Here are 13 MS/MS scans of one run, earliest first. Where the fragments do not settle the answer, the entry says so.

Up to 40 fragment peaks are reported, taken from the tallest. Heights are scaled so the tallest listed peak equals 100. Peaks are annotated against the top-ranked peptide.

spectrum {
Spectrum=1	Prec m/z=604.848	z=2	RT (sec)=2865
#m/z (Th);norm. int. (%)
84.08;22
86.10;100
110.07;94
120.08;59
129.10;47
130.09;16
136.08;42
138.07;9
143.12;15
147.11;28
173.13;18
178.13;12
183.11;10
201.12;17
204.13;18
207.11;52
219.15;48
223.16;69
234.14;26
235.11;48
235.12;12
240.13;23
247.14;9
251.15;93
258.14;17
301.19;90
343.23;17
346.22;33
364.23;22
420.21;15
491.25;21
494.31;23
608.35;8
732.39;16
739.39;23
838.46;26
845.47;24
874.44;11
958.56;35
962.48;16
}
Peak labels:
- y1, 147.11
- y2, 234.14
- y4, 420.21
- y5, 491.25
- y8, 732.39
- y9, 845.47
- y10, 958.56
- b2, 251.15
- b3, 364.23
- y1-H2O, 129.10
- y1-NH3, 130.09
- b3-H2O, 346.22
- a2, 223.16
- immonium K-NH3, 84.08
- immonium L/I, 86.10
- immonium H, 110.07
Peptide call: HLILAAVAGESK, 90%
Elemental formula: C54H93N15O16

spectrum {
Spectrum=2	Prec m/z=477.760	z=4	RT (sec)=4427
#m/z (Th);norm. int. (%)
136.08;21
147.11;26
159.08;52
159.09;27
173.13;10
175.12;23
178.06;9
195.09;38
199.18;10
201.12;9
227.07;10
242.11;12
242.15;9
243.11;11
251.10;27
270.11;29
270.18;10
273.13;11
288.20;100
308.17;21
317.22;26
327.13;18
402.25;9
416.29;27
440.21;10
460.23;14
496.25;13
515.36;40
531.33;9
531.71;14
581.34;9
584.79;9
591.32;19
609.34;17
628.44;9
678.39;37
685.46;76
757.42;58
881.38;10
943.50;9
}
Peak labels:
- y1, 175.12
- y2, 288.20
- y4, 531.33
- y6, 757.42
- y7, 943.50
- b2, 195.09
- b3, 308.17
- b5, 496.25
- b6, 609.34
- y9-NH3^2, 584.79
- b6-H2O, 591.32
- a6, 581.34
- immonium W, 159.09
Peptide call: GHISTLLQNWPEKDIR selected as M+1, 99%
Elemental formula: C85H135N25O25

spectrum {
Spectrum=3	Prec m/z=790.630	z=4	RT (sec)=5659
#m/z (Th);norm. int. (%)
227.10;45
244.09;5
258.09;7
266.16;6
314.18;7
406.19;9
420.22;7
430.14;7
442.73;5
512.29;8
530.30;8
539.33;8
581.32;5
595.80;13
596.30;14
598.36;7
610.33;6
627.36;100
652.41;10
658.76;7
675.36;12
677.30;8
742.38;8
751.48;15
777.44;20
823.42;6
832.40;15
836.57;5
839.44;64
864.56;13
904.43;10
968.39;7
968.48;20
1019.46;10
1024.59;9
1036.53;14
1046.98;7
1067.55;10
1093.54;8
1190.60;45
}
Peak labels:
- y4, 530.30
- y5, 627.36
- y5^2, 314.18
- y6, 742.38
- y7, 839.44
- y7^2, 420.22
- y8, 968.48
- y9, 1067.55
- b2, 266.16
- b5, 581.32
- b7, 777.44
- b15^2, 832.40
- b18^2, 1046.98
- y5-NH3, 610.33
- int. EP, 227.10
- int. NE, 244.09
- int. PC[Carbamidomethyl], 258.09
- int. PFAPV, 512.29
Peptide call: HKPFAPVPC[Carbamidomethyl]GNLTEN[Deamidated]WNEVEPDPNQLR, 40% / HKPFAPVPC[Carbamidomethyl]GN[Deamidated]LTENWNEVEPDPNQLR, 40%

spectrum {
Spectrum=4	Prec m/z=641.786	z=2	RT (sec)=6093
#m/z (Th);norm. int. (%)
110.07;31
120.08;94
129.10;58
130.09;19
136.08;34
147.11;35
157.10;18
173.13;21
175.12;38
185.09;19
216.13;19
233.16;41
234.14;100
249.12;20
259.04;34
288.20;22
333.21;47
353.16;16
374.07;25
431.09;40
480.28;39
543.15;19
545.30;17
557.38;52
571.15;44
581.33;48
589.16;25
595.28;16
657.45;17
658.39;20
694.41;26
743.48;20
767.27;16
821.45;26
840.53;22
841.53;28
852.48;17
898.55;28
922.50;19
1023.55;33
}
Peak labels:
- y1, 147.11
- y2, 234.14
- y3, 333.21
- y4, 480.28
- y5, 581.33
- y6, 694.41
- y8, 852.48
- b2, 259.04
- b3, 374.07
- b4, 431.09
- b6, 589.16
- y1-H2O, 129.10
- y1-NH3, 130.09
- y2-H2O, 216.13
- b6-H2O, 571.15
- int. TF, 249.12
- immonium F, 120.08
Peptide call: C[Pyro-carbamidomethyl]DDGGTLTFVSK, 75%

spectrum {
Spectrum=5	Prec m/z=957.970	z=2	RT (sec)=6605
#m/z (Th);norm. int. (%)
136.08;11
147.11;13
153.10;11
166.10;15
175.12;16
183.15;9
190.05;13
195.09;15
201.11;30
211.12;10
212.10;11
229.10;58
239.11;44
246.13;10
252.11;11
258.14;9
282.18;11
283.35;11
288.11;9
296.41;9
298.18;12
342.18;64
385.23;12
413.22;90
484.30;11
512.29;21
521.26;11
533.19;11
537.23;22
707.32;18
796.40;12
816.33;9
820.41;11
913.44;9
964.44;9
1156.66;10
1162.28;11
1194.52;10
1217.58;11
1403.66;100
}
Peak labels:
- y1, 147.11
- y5, 521.26
- y7, 707.32
- y8, 820.41
- y13, 1403.66
- b2, 229.10
- b3, 342.18
- b4, 413.22
- b5, 512.29
- y2-H2O, 258.14
- a2, 201.11
- a4, 385.23
- a5, 484.30
Peptide call: PMLAVPIEEDLGESTGEK, 90%
Elemental formula: C82H135N19O31S

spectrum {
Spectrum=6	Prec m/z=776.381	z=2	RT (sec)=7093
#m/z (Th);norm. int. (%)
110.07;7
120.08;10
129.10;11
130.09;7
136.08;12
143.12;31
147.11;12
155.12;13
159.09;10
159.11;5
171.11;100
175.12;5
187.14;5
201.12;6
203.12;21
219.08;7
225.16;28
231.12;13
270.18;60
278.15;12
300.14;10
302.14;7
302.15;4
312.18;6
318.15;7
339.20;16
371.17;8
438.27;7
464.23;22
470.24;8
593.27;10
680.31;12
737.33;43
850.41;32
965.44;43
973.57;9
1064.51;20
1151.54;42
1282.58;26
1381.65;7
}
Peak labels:
- y1, 147.11
- y2, 278.15
- y3, 464.23
- y4, 593.27
- y5, 680.31
- y6, 737.33
- y7, 850.41
- y8, 965.44
- y9, 1064.51
- y10, 1151.54
- y11, 1282.58
- y12, 1381.65
- b2, 171.11
- b3, 270.18
- y1-H2O, 129.10
- y1-NH3, 130.09
- b5-H2O, 470.24
- a2, 143.12
- int. VM-CO, 203.12
- int. MS, 219.08
- int. VM, 231.12
- int. VMS-H2O, 300.14
- int. SVD, 302.14
- int. AVM, 302.15
- int. VMS, 318.15
- immonium W, 159.09
Peptide call: VAVMSVDLGSEWMK, 99%
Elemental formula: C68H110N16O21S2 | Peptide ends: one end was not made by the enzyme

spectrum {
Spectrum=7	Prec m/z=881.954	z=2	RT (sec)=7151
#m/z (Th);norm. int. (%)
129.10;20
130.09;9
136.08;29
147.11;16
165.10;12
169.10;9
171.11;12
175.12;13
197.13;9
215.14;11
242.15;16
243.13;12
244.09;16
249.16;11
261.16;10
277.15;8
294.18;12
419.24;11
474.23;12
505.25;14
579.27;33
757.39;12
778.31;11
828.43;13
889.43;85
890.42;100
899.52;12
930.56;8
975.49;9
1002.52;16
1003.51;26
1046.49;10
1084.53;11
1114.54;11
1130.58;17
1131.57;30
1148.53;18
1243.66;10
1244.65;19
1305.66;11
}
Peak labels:
- y1, 175.12
- y3, 419.24
- y4, 579.27
- y7, 890.42
- y8, 1003.51
- y9, 1131.57
- y10, 1244.65
- b2, 171.11
- b3, 242.15
- y9-NH3, 1114.54
- int. PV, 197.13
- int. YL-CO, 249.16
- int. YL, 277.15
- immonium Y, 136.08
Peptide call: LGANYLQIPVN[Deamidated]C[Carbamidomethyl]PFR, 75% / LGAN[Deamidated]YLQIPVNC[Carbamidomethyl]PFR, 20%

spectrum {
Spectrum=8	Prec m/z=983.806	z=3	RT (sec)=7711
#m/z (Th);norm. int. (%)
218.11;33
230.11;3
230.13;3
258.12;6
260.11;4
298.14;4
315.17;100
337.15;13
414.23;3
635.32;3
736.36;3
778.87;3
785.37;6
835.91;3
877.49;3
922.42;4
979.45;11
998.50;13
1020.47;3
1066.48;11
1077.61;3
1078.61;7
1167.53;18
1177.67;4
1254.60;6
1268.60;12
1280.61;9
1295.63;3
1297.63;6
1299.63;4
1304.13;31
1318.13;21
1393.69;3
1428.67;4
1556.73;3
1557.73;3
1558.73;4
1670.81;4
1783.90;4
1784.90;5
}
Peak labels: none
Peptide call: no peptide assigned

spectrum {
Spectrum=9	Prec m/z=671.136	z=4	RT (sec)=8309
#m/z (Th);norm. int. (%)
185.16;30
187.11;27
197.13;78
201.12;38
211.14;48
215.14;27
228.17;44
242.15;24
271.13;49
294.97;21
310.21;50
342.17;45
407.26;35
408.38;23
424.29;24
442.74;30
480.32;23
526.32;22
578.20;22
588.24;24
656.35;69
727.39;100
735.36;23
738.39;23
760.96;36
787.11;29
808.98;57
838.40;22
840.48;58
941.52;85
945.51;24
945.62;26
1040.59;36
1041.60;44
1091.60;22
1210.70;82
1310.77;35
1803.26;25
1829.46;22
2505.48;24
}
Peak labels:
- y5, 656.35
- y6, 727.39
- y7, 840.48
- y8, 941.52
- y9, 1040.59
- y11, 1210.70
- y15^2, 808.98
- b2, 228.17
- b4, 424.29
- b2-NH3, 211.14
- b4-NH3, 407.26
- int. VP, 197.13
- int. VT, 201.12
- int. TI, 215.14
- int. LQ, 242.15
- int. PVL, 310.21
- int. PLVGL, 480.32
- y9+i, 1041.60
Peptide call: KVPVLQNNN[Deamidated]GPPLVGLVTIAC[Carbamidomethyl]HLVK, 60% / KVPVLQN[Deamidated]NNGPPLVGLVTIAC[Carbamidomethyl]HLVK, 10% / KVPVLQNN[Deamidated]NGPPLVGLVTIAC[Carbamidomethyl]HLVK, 10%

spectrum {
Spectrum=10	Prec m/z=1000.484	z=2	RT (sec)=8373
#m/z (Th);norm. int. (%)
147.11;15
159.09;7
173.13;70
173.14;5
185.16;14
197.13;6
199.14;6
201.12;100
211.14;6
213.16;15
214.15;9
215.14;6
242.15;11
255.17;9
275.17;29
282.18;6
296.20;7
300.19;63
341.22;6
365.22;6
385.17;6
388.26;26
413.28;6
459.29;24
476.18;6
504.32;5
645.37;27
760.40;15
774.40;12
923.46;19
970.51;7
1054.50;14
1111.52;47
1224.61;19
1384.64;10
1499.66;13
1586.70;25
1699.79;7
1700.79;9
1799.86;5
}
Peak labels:
- y1, 147.11
- y3, 275.17
- y4, 388.26
- y5, 459.29
- y6, 645.37
- y7, 760.40
- y8, 923.46
- y9, 1054.50
- y10, 1111.52
- y11, 1224.61
- y12, 1384.64
- y13, 1499.66
- y14, 1586.70
- y15, 1699.79
- b2, 201.12
- b3, 300.19
- b4, 413.28
- b3-H2O, 282.18
- a2, 173.13
- int. VL-CO, 185.16
- int. VV, 199.14
- int. VL, 213.16
- int. ALG, 242.15
- int. LSDC[Carbamidomethyl], 476.18
- immonium W, 159.09
- y15+i, 1700.79
Peptide call: TVVLSDC[Carbamidomethyl]LGMYDWALGAK selected as M+1, 90%
Elemental formula: C89H139N21O27S2

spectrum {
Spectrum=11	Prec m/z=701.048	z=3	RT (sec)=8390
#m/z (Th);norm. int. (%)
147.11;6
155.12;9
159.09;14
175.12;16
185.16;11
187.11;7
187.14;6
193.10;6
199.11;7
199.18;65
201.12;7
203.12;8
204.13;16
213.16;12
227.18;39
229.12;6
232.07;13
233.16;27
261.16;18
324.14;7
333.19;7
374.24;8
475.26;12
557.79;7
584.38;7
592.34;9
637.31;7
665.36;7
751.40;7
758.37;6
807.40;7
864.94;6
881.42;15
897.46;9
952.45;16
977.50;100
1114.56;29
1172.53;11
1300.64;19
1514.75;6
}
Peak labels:
- y1, 175.12
- y6, 751.40
- y8, 977.50
- y9, 1114.56
- y9^2, 557.79
- y10, 1300.64
- y12, 1514.75
- y13^2, 807.40
- b2, 227.18
- b3, 374.24
- a2, 199.18
- int. IV-CO, 185.16
- int. IV, 213.16
- int. IF-CO, 233.16
- int. IF, 261.16
- int. WH, 324.14
- int. FIVD, 475.26
- immonium W, 159.09
Peptide call: LIFIVDVWHPELTAYQR selected as M+1, 99%
Elemental formula: C101H150N24O25

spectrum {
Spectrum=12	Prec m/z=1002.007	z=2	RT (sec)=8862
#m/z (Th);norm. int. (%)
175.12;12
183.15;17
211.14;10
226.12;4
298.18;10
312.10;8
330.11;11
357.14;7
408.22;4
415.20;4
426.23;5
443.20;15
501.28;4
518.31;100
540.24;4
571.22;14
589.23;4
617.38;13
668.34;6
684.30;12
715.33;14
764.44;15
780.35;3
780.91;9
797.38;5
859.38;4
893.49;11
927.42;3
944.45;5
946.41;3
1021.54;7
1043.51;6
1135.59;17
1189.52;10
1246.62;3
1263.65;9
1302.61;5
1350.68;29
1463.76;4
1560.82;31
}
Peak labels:
- y1, 175.12
- y4, 518.31
- y5, 617.38
- y6, 764.44
- y7, 893.49
- y8, 1021.54
- y9, 1135.59
- y10, 1263.65
- y11, 1350.68
- y12, 1463.76
- y13, 1560.82
- y13^2, 780.91
- b3, 330.11
- b4, 443.20
- y4-NH3, 501.28
- y10-NH3, 1246.62
- b3-H2O, 312.10
- a4, 415.20
- int. LP-CO, 183.15
- int. LP, 211.14
- int. PLS, 298.18
- int. PLSQ, 426.23
- int. PLSQNQ, 668.34
Peptide call: C[Pyro-carbamidomethyl]SVLPLSQNQEFVPFVR, 70%

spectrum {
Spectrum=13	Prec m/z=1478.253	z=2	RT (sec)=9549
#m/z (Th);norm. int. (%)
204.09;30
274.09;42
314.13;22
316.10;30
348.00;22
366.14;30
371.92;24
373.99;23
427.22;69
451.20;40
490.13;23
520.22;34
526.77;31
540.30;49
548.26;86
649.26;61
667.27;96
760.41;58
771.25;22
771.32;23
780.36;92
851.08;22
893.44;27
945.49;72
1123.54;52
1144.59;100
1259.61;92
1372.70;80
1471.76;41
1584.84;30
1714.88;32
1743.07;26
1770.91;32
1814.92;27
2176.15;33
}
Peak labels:
- y4, 548.26
- y6, 760.41
- y8, 945.49
- y10, 1144.59
- y11, 1259.61
- y12, 1372.70
- y13, 1471.76
- y14, 1584.84
- y19, 2176.15
- b4, 451.20
- b6, 667.27
- b7, 780.36
- b8, 893.44
- b5-H2O, 520.22
- b6-H2O, 649.26
- b10-H2O, 1123.54
- int. PSE, 314.13
- int. LPSE, 427.22
- int. PSELL, 540.30
Peptide call: C[Pyro-carbamidomethyl]PLPSELLTFTELVLDAQGQLVQMNR, 70%

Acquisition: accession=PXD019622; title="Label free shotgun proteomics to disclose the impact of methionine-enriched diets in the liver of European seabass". Organism: Dicentrarchus labrax. European seabass juveniles were fed plant-based diets with four dietary methionine levels (0.77%, 1%, 1.36% and 1.66% w/w; 1% is the reference diet) for 85 days in triplicate tanks. Liver proteomes of three fish per tank (nine per diet) were compared by label-free shotgun proteomics to assess the hepatic response to methionine supplementation. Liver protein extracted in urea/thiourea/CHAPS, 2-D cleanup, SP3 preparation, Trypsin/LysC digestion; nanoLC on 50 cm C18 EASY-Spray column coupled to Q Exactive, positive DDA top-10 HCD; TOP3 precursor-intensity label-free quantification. Sample details: material: liver; time: 85 days of feeding. Cleavage enzyme: trypsin. Mass spectrometer used: Q Exactive.